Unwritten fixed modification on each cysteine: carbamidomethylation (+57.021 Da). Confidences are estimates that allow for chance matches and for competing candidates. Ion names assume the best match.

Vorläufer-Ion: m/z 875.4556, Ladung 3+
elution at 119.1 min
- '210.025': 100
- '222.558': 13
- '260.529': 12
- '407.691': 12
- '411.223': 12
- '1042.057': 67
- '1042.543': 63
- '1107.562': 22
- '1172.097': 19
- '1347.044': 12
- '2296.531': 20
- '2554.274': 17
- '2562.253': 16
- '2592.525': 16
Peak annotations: 1042.06 = y18(2+), 1107.56 = y19(2+) +M, 1172.10 = y20(2+) +E, 411.22 = b4
Best candidate: APLEMPLVSNFHRPTSVETLTER 60%
Measured neutral mass: 2623.345 Da

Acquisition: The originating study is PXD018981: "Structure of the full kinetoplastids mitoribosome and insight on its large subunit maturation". Species in the dataset: Leishmania tarentolae and Trypanosoma cruzi cruzi. The proteins were cleaved with trypsin. The data come from Q Exactive.